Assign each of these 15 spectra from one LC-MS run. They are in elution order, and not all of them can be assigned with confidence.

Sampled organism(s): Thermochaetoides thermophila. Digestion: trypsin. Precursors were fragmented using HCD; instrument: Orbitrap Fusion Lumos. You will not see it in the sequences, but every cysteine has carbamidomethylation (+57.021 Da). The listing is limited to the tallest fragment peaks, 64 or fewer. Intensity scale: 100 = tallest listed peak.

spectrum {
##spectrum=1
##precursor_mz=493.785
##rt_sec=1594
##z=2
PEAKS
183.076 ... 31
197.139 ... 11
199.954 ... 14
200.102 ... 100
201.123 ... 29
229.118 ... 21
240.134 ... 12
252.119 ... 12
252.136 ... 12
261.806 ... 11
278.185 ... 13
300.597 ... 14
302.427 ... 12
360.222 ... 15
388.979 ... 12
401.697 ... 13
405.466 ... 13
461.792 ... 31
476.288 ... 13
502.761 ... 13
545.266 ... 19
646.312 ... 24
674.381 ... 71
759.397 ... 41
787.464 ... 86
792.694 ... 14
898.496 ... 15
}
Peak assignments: y4 360.222 | y7 +SNI 674.381 | y8 +I 787.464 | b2 +AQ 200.102 | y2-NH3 201.123 | y9-NH3 898.496 | b2-NH3 183.076
Leading candidate: AQISNIAAAK
Probability correct: 0.90
Close rivals: none close
Formula: C42H75N13O14; Theoretical neutral mass: 985.5556 Da; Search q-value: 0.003; Protein: T-complex protein 1 subunit gamma (CTHT_0002430, G0RZC0); Observed mass: 985.555 Da

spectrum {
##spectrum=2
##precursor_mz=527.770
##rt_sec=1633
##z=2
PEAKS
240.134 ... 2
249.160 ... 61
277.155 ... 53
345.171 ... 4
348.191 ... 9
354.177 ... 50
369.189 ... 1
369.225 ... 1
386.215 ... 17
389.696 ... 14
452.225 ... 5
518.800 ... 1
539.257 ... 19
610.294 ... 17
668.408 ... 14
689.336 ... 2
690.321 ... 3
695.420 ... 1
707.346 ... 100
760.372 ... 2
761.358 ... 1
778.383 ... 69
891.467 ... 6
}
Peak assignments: y4 452.225 | y5 +S 539.257 | y6 +A 610.294 | y7 +P 707.346 | y7^2 354.177 | y8 +A 778.383 | y8^2 389.696 | y9 +L 891.467 | b2 +YL 277.155 | b3 +A 348.191 | y7-H2O 689.336 | y7-NH3 690.321 | y7-H2O^2 345.171 | y8-H2O 760.372 | y8-NH3 761.358 | a2 249.160 | int APA 240.134
Leading candidate: YLAPASGGYR
Probability correct: 0.99
Close rivals: none close
Formula: C48H71N13O14; Theoretical neutral mass: 1053.5243 Da; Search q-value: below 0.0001; Protein: Protein PBN1 (CTHT_0022750, G0S4G7); Observed mass: 1053.525 Da

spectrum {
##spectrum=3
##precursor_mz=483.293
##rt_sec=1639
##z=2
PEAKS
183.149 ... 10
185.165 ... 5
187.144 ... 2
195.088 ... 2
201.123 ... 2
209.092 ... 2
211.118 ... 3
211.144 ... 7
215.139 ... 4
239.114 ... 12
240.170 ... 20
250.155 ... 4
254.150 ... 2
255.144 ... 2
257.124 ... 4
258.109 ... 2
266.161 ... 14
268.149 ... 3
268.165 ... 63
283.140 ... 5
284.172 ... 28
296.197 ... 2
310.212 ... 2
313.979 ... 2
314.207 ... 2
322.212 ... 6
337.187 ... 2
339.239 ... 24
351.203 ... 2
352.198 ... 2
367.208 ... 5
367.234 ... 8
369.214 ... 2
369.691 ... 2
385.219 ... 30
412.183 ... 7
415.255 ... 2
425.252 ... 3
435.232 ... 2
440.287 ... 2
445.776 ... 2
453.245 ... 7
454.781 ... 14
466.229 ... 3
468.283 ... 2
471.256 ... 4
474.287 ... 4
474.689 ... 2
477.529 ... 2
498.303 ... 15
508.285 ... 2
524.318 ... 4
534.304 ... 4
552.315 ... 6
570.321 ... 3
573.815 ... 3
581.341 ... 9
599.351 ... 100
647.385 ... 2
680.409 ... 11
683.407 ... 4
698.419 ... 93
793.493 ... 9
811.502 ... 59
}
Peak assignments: y2 +HK 284.172 | y3 +T 385.219 | y4 +I 498.303 | y5 +T 599.351 | y6 +V 698.419 | y7 +L 811.502 | y8^2 +P 454.781 | b3 +GPL 268.165 | b4 +V 367.234 | b5 +T 468.283 | y2-H2O 266.161 | y3-H2O 367.208 | y5-H2O 581.341 | y6-H2O 680.409 | y7-H2O 793.493 | y8-H2O^2 445.776 | b3-H2O 250.155 | a3 240.170 | a4 339.239 | a5 440.287 | prec-H2O^2 474.287 | int PL-CO 183.149 | int TI-CO 187.144 | int VT 201.123 | int TH-CO 211.118 | int PL 211.144 | int TI 215.139 | int TH 239.114 | int LVT-H2O 296.197 | int PLV 310.212 | int LVT 314.207 | int ITH 352.198 | int VTIT 415.255 | int TITH 453.245
Leading candidate: GPLVTITHK
Probability correct: 0.99
Close rivals: none close
Formula: C44H76N12O12; Theoretical neutral mass: 964.5706 Da; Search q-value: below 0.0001; Protein: homoisocitrate dehydrogenase (CTHT_0055150, G0SBX6); Observed mass: 964.571 Da

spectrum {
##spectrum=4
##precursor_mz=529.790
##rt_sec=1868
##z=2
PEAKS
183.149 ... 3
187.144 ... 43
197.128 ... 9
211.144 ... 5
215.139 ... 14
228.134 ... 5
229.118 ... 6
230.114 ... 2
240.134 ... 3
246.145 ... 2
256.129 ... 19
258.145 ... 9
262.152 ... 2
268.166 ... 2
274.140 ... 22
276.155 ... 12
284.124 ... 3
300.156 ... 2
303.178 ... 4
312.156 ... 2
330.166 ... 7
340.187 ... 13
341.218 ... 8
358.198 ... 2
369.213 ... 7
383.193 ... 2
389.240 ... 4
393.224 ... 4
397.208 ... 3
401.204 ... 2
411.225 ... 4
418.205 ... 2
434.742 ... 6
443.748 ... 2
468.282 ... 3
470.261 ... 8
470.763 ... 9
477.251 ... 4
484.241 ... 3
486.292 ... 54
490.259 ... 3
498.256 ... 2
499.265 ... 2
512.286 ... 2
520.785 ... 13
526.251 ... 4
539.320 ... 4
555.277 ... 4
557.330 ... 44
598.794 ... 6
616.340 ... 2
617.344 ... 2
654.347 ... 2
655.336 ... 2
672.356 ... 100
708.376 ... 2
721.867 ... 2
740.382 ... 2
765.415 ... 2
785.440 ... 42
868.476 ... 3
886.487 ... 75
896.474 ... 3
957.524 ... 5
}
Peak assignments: y2 +EK 276.155 | y3 +L 389.240 | y4 +P 486.292 | y5 +A 557.330 | y6 +D 672.356 | y7 +L 785.440 | y7^2 393.224 | y8 +T 886.487 | y8^2 443.748 | y9 +A 957.524 | b3 +TAT 274.140 | y2-H2O 258.145 | y4-H2O 468.282 | y5-H2O 539.320 | y6-H2O 654.347 | y6-NH3 655.336 | y8-H2O 868.476 | y8-H2O^2 434.742 | y9-H2O^2 470.261 | b3-H2O 256.129 | b4-H2O 369.213 | b5-H2O 484.241 | b6-H2O 555.277 | b8-H2O 765.415 | a3 246.145 | prec-H2O^2 520.785 | int PL-CO 183.149 | int TL-CO 187.144 | int TL-H2O 197.128 | int PL 211.144 | int TL 215.139 | int LD 229.118 | int DAP 284.124 | int LDA 300.156 | int TLD-H2O 312.156 | int TLD 330.166 | int PLE 340.187 | int LDAP 397.208 | int ATLD 401.204 | int APLE 411.225 | y9-H2O^2 iso1 470.763
Leading candidate: TATLDAPLEK
Probability correct: 0.99
Close rivals: none close
Formula: C46H79N11O17; Theoretical neutral mass: 1057.5655 Da; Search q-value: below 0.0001; Protein: alpha-glucosidase (CTHT_0064960, G0SG42); Observed mass: 1057.565 Da

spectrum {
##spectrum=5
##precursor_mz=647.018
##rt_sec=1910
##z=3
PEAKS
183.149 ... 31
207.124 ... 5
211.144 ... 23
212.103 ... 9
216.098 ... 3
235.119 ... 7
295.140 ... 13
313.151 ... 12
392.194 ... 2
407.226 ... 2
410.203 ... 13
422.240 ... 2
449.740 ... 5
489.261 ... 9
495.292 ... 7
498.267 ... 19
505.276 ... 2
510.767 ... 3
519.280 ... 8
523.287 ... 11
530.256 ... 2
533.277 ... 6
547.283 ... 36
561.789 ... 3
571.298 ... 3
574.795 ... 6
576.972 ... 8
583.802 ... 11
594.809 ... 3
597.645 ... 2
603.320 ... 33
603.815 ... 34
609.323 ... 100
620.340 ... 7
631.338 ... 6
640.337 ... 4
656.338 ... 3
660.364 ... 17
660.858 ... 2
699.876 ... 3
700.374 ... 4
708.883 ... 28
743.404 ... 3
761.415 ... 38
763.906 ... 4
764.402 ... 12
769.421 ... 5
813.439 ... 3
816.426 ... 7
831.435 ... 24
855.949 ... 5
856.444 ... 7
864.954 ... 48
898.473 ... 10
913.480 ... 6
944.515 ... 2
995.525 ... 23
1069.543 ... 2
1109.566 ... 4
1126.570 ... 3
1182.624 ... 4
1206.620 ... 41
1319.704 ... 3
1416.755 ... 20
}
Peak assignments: y5 547.283 | y6 +L 660.364 | y7 +T 761.415 | y8 +H 898.473 | y8^2 449.740 | y9 +P 995.525 | y9^2 498.267 | y10 +N 1109.566 | y11 +P 1206.620 | y11^2 603.815 | y12 +L 1319.704 | y13 +P 1416.755 | y13^2 708.883 | y15^2 +SQ 816.426 | y16^2 +P 864.954 | y16^3 576.972 | y17^2 +P 913.480 | y17^3 609.323 | b2 +IP 211.144 | b5 +PSQ 523.287 | b6 +P 620.340 | b9 +LPN 944.515 | b12^2 +PHT 640.337 | y5-NH3 530.256 | y7-H2O 743.404 | y9-H2O^2 489.261 | y11-H2O^2 594.809 | y13-H2O^2 699.876 | y13-NH3^2 700.374 | y14-H2O^2 763.906 | y14-NH3^2 764.402 | y16-H2O^2 855.949 | y16-NH3^2 856.444 | b5-H2O 505.276 | b12-H2O^2 631.338 | a2 183.149 | a5 495.292 | int PH-CO 207.124 | int PN 212.103 | int SQ 216.098 | int PH 235.119 | int PSQ-H2O 295.140 | int PSQ 313.151 | int PPSQ 410.203 | int PLPN 422.240
Leading candidate: IPPSQPLPNPHTLPSSTR
Probability correct: 0.99
Close rivals: none close
Formula: C86H139N25O26; Theoretical neutral mass: 1938.0323 Da; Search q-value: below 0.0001; Protein: ER membrane protein complex subunit 7 beta-sandwich domain-containing protein (CTHT_0008590, G0S035); Observed mass: 1938.032 Da

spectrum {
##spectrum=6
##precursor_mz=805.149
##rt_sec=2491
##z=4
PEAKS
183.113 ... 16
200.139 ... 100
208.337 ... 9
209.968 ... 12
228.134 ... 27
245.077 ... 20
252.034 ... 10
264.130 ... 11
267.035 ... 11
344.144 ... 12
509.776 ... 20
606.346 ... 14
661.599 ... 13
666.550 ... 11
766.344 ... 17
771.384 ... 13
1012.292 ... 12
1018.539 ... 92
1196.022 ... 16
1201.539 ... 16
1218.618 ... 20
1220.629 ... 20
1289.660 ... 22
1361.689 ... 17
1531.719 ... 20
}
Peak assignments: y5 606.346 | y9 1018.539 | y9^2 509.776 | y11 +AE 1218.618 | y12 +A 1289.660 | b2 +NI 228.134 | b10 1201.539 | a2 200.139 | int ED 245.077 | int VDE 344.144
Leading candidate: NIEEARPFEDLTVDEVAAAEPSIDEKTTK
Probability correct: 0.60
Close rivals: none close
Observed mass: 3216.567 Da

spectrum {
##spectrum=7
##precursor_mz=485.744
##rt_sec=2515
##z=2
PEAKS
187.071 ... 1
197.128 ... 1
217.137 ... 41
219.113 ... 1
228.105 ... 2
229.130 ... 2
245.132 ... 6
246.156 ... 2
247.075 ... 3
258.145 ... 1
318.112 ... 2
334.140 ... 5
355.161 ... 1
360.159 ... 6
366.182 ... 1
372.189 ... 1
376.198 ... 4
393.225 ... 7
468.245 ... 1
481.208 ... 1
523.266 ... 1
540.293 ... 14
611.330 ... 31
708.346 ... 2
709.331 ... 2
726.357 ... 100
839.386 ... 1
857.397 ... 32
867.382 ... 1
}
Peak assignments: y2 +AR 246.156 | y3 +F 393.225 | y4 +F 540.293 | y5 +A 611.330 | y6 +D 726.357 | y7 +M 857.397 | b2 +LM 245.132 | b3 +D 360.159 | y2-NH3 229.130 | y3-NH3 376.198 | y4-NH3 523.266 | y6-H2O 708.346 | y6-NH3 709.331 | y7-H2O 839.386 | a2 217.137 | int DA 187.071 | int AF 219.113 | int MD 247.075 | int MDA 318.112 | int DAF 334.140 | int AFF 366.182 | int DAFF 481.208
Leading candidate: LMDAFFAR
Probability correct: 0.99
Close rivals: none close
Formula: C45H67N11O11S; Theoretical neutral mass: 969.4742 Da; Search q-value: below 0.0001; Protein: Putative complex I protein (CTHT_0052220, G0SDL6); Observed mass: 969.473 Da

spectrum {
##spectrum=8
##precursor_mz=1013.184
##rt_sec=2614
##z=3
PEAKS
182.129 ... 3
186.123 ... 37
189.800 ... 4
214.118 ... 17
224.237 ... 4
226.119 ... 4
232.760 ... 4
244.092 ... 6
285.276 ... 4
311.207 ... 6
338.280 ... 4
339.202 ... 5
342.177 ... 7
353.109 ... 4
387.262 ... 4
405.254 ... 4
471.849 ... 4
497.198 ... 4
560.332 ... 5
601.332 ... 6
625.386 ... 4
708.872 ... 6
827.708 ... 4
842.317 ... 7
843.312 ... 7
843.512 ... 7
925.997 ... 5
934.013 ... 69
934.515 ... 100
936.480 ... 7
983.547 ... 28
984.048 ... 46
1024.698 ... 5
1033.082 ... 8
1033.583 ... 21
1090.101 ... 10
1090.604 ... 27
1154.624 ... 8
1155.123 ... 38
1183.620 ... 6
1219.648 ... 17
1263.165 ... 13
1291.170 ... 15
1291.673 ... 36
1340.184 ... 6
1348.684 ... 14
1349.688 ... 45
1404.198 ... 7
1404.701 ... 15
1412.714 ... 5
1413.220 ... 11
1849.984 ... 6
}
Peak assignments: y7 843.512 | y18^2 934.013 | y19^2 +V 983.547 | y20^2 +V 1033.082 | y21^2 +N 1090.101 | y22^2 +E 1154.624 | y25^2 +GSE 1291.170 | y26^2 +D 1348.684 | y27^2 +Q 1412.714 | b2 +NV 214.118 | b3 +Q 342.177 | y10-NH3 1183.620 | y18-NH3 1849.984 | y27-NH3^2 1404.198 | b5-NH3 497.198 | b8-NH3 842.317 | a2 186.123 | int PAG 226.119 | int PAGL 339.202 | y18^2 iso1 934.515 | y19^2 iso1 984.048 | y21^2 iso1 1090.604 | y25^2 iso1 1291.673 | y27-NH3^2 iso1 1404.701 | y27^2 iso1 1413.220
Leading candidate: NVQDGSEENVVPAGLISGAPMELQARTVR
Probability correct: 0.90
Close rivals: none close
Formula: C127H213N39O45S; Theoretical neutral mass: 3036.5298 Da; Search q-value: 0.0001; Protein: NADH dehydrogenase [ubiquinone] iron-sulfur protein 4, mitochondrial (CTHT_0039340, G0S3Y7); Observed mass: 3036.530 Da

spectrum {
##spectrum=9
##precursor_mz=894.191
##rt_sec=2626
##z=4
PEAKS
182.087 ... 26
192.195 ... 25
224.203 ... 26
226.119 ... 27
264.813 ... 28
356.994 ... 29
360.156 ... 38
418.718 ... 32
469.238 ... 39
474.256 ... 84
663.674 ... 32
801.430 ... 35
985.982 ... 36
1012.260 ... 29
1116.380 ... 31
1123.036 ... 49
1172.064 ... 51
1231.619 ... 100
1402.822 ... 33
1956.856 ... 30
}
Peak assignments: y4 474.256 | y7 +VLD 801.430 | y11 1231.619 | b23^2 1172.064 | int PFD 360.156 | int PGSIN 469.238
Leading candidate: WSGQAPEPRPGLSSGHMPGSINVPFDAVLDPETK
Probability correct: 0.60
Close rivals: none close
Observed mass: 3572.735 Da

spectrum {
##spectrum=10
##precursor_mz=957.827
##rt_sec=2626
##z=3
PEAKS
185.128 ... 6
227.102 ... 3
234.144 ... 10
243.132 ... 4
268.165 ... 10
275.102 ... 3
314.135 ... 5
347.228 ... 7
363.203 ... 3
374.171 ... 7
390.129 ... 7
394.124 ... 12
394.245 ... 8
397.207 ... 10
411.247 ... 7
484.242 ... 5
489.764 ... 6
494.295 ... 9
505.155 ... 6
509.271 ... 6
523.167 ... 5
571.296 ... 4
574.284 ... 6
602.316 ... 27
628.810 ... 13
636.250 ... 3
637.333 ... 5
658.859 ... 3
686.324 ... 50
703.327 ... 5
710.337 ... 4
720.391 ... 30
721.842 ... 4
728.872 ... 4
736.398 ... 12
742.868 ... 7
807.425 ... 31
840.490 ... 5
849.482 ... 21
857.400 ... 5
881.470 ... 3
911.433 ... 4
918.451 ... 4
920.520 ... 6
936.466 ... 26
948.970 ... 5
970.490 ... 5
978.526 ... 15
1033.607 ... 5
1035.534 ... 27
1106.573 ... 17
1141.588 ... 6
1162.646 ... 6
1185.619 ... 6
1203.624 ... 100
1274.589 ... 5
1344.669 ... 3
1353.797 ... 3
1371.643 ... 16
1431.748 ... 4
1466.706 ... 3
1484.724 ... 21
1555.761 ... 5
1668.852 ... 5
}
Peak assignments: y2 +SK 234.144 | y3 +L 347.228 | y4 +F 494.295 | y6 +PE 720.391 | y7 +S 807.425 | y8 +E 936.466 | y9 +V 1035.534 | y10 +A 1106.573 | y11 +P 1203.624 | y11^2 602.316 | y12^2 +L 658.859 | b2 +IA 185.128 | b9 920.520 | b10 +I 1033.607 | b11 +E 1162.646 | b14 +YDD 1555.761 | b15 +L 1668.852 | y8-H2O 918.451 | y11-H2O 1185.619 | int PE 227.102 | int IE 243.132 | int PAV 268.165 | int ESP 314.135 | int PEF 374.171 | int YDD 394.124 | int PPAK 394.245 | int DLPA 397.207 | int PAVES 484.242 | int PPAKD 509.271 | int EYDD 523.167 | int PEFLS 574.284 | int PPAKDQ 637.333
Leading candidate: IAPPAKDQVIEYDDLPAVESPEFLSK
Probability correct: 0.99
Close rivals: none close
Formula: C131H203N29O43; Theoretical neutral mass: 2870.4590 Da; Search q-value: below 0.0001; Protein: UTP--glucose-1-phosphate uridylyltransferase (CTHT_0053750, G0SBJ0); Observed mass: 2870.459 Da

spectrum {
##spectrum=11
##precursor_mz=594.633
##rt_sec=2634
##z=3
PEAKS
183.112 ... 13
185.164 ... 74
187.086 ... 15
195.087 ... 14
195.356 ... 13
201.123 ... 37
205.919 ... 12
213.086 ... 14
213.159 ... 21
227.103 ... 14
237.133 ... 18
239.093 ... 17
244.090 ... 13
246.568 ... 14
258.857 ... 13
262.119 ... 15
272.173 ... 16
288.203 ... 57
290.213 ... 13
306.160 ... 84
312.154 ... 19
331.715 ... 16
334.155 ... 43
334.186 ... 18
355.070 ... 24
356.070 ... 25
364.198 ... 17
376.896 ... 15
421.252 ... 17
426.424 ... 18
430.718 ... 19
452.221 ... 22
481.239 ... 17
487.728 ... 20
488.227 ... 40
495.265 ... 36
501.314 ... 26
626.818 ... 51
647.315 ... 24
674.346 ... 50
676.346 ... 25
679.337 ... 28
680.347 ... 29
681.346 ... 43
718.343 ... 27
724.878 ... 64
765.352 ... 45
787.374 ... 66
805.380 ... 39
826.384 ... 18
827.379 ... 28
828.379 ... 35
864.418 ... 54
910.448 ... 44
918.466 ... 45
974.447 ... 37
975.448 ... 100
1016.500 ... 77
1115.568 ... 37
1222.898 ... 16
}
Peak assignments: y6 765.352 | y7 +V 864.418 | b5 647.315 | b6 +A 718.343 | b7 +S 805.380 | b8 +I 918.466 | y3-NH3^2 187.086 | b7-H2O 787.374
Leading candidate: RDDFIASIVNFNNEK
Probability correct: 0.90
Close rivals: none close
Formula: C78H120N22O26; Theoretical neutral mass: 1780.8744 Da; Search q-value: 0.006; Protein: Dynein heavy chain, cytoplasmic (CTHT_0038920, G0S3U5); Observed mass: 1780.877 Da

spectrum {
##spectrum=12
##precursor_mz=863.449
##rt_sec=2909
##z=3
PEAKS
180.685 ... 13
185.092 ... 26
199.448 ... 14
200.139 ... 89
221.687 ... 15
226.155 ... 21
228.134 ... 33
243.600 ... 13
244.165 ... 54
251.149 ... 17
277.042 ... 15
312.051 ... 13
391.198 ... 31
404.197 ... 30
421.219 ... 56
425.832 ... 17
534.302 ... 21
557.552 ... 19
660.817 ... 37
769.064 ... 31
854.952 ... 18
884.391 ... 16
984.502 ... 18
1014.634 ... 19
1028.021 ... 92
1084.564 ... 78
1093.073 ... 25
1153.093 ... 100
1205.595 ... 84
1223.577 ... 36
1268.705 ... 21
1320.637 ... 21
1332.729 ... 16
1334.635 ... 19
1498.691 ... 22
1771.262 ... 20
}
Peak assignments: y2 +PK 244.165 | y3 +C 404.197 | y7 884.391 | y10 +PLE 1223.577 | y11 +P 1320.637 | y11^2 660.817 | y17^2 984.502 | y18^2 +S 1028.021 | y19^2 +L 1084.564 | y20^2 +H 1153.093 | y20^3 769.064 | b2 +[+42.0106]-AA 185.092 | b4 +VH 421.219 | b5 +L 534.302 | b12 1268.705 | b20^2 1093.073 | y2-H2O 226.155 | int HL 251.149
Leading candidate: [+42.0106]-AAVHLSPRPPLSPPLEFFADCPK
Probability correct: 0.90
Close rivals: none close
Formula: C120H182N30O32S; Theoretical neutral mass: 2587.3257 Da; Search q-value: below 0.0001; Protein: G domain-containing protein (CTHT_0071850, G0SFR6); Observed mass: 2587.325 Da

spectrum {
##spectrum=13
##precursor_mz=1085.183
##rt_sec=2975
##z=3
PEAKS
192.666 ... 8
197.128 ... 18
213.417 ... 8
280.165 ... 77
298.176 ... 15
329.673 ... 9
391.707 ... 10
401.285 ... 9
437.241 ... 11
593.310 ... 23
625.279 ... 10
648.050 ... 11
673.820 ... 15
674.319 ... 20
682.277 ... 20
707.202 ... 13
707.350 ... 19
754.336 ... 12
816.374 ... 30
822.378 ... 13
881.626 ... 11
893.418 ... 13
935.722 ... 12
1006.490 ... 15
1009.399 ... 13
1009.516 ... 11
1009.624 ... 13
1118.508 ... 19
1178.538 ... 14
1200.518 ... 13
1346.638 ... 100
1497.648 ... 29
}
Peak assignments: y4 593.310 | y5 +N 707.350 | y6 +D 822.378 | y7 +A 893.418 | y8 +I 1006.490 | y10 +GD 1178.538 | y12 +PA 1346.638 | y12^2 673.820 | b7 682.277 | b11 1118.508 | b14 +YTD 1497.648 | int PV 197.128 | int PVT-H2O 280.165 | int PVT 298.176 | int PPLE 437.241 | y12^2 iso1 674.319
Leading candidate: NPSPGDNPPLEYTDPVTIPAGDIADNPYWK
Probability correct: 0.90
Close rivals: none close
Formula: C147H213N35O49; Theoretical neutral mass: 3252.5251 Da; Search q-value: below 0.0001; Protein: NADH-ubiquinone oxidoreductase-like protein (CTHT_0063510, G0SEF0); Observed mass: 3252.527 Da

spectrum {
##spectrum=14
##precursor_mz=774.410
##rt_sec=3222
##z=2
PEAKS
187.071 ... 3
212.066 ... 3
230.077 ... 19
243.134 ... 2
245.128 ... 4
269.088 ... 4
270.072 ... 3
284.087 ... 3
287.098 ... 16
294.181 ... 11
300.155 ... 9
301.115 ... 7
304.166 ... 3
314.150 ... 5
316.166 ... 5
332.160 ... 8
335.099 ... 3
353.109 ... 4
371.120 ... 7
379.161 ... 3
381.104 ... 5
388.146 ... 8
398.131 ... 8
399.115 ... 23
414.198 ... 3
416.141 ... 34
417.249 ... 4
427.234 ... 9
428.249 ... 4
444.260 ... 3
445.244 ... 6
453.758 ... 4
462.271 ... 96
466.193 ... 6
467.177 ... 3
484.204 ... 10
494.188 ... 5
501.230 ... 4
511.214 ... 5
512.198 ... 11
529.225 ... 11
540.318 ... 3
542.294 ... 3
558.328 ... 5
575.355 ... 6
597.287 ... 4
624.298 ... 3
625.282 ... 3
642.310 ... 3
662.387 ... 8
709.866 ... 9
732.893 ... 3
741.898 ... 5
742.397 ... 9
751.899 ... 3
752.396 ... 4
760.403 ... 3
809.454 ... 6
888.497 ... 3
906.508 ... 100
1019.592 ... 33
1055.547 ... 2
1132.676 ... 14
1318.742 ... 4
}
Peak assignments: y2 +FK 294.181 | y4 +PA 462.271 | y5 +I 575.355 | y6 +S 662.387 | y7 +F 809.454 | y8 +P 906.508 | y8^2 453.758 | y9 +L 1019.592 | y10 +I 1132.676 | y12 +GE 1318.742 | b2 +DN 230.077 | b3 +G 287.098 | b4 +E 416.141 | b5 +I 529.225 | b6 +L 642.310 | y4-H2O 444.260 | y4-NH3 445.244 | y5-NH3 558.328 | y8-H2O 888.497 | b2-H2O 212.066 | b3-H2O 269.088 | b3-NH3 270.072 | b4-H2O 398.131 | b4-NH3 399.115 | b5-H2O 511.214 | b5-NH3 512.198 | b6-H2O 624.298 | b6-NH3 625.282 | a4 388.146 | a5 501.230 | int GE 187.071 | int EI 243.134 | int PF 245.128 | int GEI 300.155 | int NGE 301.115 | int PFS-H2O 314.150 | int PAF 316.166 | int PFS 332.160 | int NGEI 414.198 | int PFSIP 542.294
Leading candidate: DNGEILPFSIPAFK
Probability correct: 0.99
Close rivals: none close
Formula: C73H110N16O21; Theoretical neutral mass: 1546.8031 Da; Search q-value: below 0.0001; Protein: V-type proton ATPase subunit C (CTHT_0059350, G0SEQ7); Observed mass: 1546.805 Da

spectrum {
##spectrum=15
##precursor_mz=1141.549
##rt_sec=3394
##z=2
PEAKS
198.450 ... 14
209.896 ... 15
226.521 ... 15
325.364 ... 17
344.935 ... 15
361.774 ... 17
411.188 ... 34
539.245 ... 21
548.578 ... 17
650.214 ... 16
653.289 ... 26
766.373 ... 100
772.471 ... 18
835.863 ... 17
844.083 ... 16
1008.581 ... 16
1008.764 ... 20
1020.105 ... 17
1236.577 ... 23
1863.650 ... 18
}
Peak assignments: b4 411.188 | b5 +Q 539.245 | b6 +N 653.289 | b7 +L 766.373 | b12 1236.577
Leading candidate: [-17.0265]-QGEIQNLADANVAAAVESAAAGGTA
Probability correct: 0.60
Close rivals: none close
Observed mass: 2281.083 Da